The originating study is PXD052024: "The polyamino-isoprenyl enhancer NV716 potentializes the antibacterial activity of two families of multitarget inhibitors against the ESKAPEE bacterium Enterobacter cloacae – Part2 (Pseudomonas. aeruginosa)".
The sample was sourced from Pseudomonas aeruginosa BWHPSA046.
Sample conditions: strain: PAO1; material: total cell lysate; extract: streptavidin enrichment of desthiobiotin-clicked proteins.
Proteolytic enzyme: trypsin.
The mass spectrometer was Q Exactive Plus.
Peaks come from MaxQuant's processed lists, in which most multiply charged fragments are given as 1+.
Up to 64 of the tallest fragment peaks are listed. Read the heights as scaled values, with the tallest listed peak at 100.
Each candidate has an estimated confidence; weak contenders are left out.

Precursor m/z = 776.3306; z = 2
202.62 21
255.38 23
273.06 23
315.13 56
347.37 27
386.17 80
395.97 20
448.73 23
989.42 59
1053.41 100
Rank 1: GEQAIGAAM[+15.9949]DDC[+57.0215]AAR
Probability correct: 0.60
Measured neutral mass: 1550.647 Da
Annotation: y10+ 1053.41, b4+ 386.17, y10-CH4SO+ 989.42, b3+ 315.13